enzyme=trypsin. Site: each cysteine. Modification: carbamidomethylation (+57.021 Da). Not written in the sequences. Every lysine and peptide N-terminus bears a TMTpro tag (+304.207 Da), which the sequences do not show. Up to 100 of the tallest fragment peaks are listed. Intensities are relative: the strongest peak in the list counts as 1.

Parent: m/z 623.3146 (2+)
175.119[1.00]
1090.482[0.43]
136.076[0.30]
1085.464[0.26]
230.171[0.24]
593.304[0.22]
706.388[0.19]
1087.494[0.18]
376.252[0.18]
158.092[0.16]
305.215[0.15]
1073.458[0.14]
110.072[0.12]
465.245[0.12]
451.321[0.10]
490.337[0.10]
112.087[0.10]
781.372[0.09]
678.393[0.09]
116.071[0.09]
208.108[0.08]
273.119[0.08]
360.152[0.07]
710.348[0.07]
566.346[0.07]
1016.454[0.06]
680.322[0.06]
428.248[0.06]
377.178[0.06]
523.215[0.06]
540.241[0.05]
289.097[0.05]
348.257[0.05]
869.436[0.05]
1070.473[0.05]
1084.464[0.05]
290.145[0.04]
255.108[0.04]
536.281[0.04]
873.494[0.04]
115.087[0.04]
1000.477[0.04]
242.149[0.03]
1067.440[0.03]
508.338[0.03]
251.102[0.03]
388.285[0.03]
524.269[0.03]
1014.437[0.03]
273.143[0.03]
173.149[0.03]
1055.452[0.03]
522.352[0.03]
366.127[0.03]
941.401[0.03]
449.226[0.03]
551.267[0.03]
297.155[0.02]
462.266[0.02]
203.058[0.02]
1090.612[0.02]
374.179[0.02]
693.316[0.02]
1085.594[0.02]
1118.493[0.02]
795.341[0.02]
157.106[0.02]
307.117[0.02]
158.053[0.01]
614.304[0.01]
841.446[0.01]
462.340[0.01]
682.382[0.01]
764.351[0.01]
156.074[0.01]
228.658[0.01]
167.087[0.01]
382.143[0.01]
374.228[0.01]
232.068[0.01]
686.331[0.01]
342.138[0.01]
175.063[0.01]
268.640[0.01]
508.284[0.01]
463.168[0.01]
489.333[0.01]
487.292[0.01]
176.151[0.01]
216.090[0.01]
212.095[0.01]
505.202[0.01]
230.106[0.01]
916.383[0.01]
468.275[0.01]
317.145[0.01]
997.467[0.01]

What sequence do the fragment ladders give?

For the precursor at m/z 623.3146 in charge state 2+, the neutral mass is 1244.615 Da.

y series, read from the C-terminus, beginning at water plus a proton (19.018):
y1 175.119: +156.101 = R
y2 290.145: +115.026 = D
y3 377.178: +87.033 = S
y4 540.241: +163.063 = Y
y6 710.348: +170.107 = tentatively A + V, or G + L/I, order unknown
From the last y ion to the whole peptide (MH+): 535.27 = tentatively A + C(+57.02), after taking off the terminal +304.21, order unknown

b series from the N-terminal end, starting value H+ (1.007):
b1 465.245: +464.238 = C(+57.02) with the terminal +304.21
b2 536.281: +71.036 = A
b3 593.304: +57.023 = G
b4 706.388: +113.084 = L/I

The match is CAGLYSDR (calculated mass 1244.614 Da). Note that the steps do not separate L from I.

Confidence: confident
Peak assignments:
| m/z | ion |
|---|---|
| 175.119 | y1 |
| 290.145 | y2 |
| 377.178 | y3 |
| 540.241 | y4 |
| 710.348 | y6 |
| 465.245 | b1 |
| 536.281 | b2 |
| 593.304 | b3 |
| 706.388 | b4 |
| 158.092 | y1-NH3 |
| 273.119 | y2-NH3 |
| 360.152 | y3-NH3 |
| 523.215 | y4-NH3 |
| 693.316 | y6-NH3 |
| 764.351 | y7-NH3 |
| 508.284 | a2 |
| 678.393 | a4 |
| 614.304 | prec-H2O 2+ |
| 242.149 | int. AGL |
| 251.102 | int. YS |
| 366.127 | int. YSD |
| 112.087 | immonium R-NH3 |
| 136.076 | immonium Y |
| 305.215 | cleaved tag |